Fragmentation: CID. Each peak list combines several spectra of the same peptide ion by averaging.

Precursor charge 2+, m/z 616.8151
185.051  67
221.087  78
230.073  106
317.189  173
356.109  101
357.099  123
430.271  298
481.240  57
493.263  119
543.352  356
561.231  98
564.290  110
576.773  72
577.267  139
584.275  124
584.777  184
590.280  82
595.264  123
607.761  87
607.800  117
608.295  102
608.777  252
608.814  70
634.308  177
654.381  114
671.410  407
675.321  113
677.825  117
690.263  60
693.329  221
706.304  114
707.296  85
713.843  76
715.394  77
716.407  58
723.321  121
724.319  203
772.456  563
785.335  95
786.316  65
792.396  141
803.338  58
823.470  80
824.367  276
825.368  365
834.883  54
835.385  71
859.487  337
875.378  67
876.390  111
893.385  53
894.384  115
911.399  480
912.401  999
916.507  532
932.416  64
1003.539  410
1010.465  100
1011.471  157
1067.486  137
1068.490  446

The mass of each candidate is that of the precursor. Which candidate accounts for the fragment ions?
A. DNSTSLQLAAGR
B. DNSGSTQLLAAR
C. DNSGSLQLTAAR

B, i.e. DNSGSTQLLAAR. Series b and y, matched ions: 3 for A, 11 for B and 6 for C.

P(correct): 99%
Fragment annotation: 772.456 y7; 916.507 y9; 1003.539 y10; 671.410 y6; 543.352 y5; 859.487 y8; 430.271 y4; 317.189 y3; 357.099 b4-17; 493.263 y10-18(2+); 607.800 precursor-18(2+); 654.381 y6-17; 230.073 b2; 608.295 precursor-17(2+); 785.335 b8-18; 786.316 b8-17; 690.263 b7; 803.338 b8